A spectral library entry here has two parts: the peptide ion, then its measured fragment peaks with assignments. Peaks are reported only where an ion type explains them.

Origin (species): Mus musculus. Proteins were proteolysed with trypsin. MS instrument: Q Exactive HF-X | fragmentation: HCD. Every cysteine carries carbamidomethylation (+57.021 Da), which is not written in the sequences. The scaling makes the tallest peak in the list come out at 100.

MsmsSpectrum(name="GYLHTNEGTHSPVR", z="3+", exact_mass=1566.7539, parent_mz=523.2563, mz_array=[102.055, 110.072, 136.076, 175.120, 193.097, 221.092, 289.162, 298.170, 371.241, 412.204, 449.899, 458.272, 517.257, 549.269, 595.333, 608.793, 617.802, 674.342, 996.481], intensity_array=[17, 100, 27, 24, 37, 20, 8, 19, 24, 23, 13, 33, 21, 26, 15, 22, 34, 9, 7], label=["immonium E", "immonium H", "immonium Y", "y1", "a2", "b2", "y5-H2O++", "y5++", "y3", "y11+++", "y12+++", "y4", "precursor-H2O+++", "y10++", "y5", "y11-H2O++", "y11++", "y12++", "y9"])
How sure: 0.90

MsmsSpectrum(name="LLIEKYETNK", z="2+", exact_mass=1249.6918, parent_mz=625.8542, mz_array=[102.056, 129.102, 130.086, 136.076, 147.113, 199.180, 227.176, 512.769, 569.311, 654.308, 782.406, 893.443, 911.448, 1024.533], intensity_array=[17, 100, 23, 77, 43, 90, 84, 49, 27, 27, 29, 16, 49, 54], label=["immonium E", "y1-H2O", "y1-NH3", "immonium Y", "y1", "a2", "b2", "y8++", "y9++", "y5", "y6", "y7-H2O", "y7", "y8"])
How sure: 0.99